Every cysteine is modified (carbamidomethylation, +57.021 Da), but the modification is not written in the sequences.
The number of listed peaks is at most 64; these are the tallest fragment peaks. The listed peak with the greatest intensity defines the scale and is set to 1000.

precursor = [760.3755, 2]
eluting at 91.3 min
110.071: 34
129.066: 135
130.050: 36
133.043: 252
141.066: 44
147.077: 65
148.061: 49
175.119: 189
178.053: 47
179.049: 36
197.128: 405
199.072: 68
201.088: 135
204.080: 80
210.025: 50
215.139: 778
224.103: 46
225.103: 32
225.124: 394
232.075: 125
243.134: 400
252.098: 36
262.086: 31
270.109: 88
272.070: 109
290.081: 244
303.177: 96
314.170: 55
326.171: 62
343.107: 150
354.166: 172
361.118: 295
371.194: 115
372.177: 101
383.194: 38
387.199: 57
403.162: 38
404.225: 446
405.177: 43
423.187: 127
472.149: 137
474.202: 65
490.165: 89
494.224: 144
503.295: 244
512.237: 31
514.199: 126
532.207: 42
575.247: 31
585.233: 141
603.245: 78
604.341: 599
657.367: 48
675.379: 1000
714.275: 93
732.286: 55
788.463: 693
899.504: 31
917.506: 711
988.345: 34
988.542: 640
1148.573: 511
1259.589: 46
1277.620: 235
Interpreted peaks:
175.119: y1
303.177: y2
404.225: y3
503.295: y4
604.341: y5
675.379: y6
788.463: y7
917.506: y8
988.542: y9
1148.573: y10
1277.620: y11
243.134: b2
372.177: b3
532.207: b4
603.245: b5
732.286: b6
387.199: y3-17
657.367: y6-18
225.124: b2-18
354.166: b3-18
514.199: b4-18
585.233: b5-18
714.275: b6-18
215.139: a2
575.247: a5
201.088: internal-AE
204.080: internal-CA-28
232.075: internal-CA
262.086: internal-EC-28
272.070: internal-EC-18
290.081: internal-EC
314.170: internal-AEL
343.107: internal-ECA-18
361.118: internal-ECA
403.162: internal-LEC
474.202: internal-LECA
133.043: imm. C(cam)
Best candidate: ELECAELATVTQR (confidence 99%)
Elemental formula: C62H106N18O24S | Monoisotopic mass: 1518.7348 Da | Share of listed intensity explained: 82% | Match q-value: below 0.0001 | Source protein: Uncharacterized protein (LtaPh_2706400, A0A640KK59) | Protein's organism: Leishmania tarentolae | Precursor neutral mass: 1518.736 Da | Order not fixed by the main ion series: E1-L2

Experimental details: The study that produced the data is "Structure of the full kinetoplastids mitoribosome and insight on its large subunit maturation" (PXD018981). The study's record names Leishmania tarentolae and Trypanosoma cruzi cruzi. Protein cleavage by trypsin. The instrument used was Q Exactive.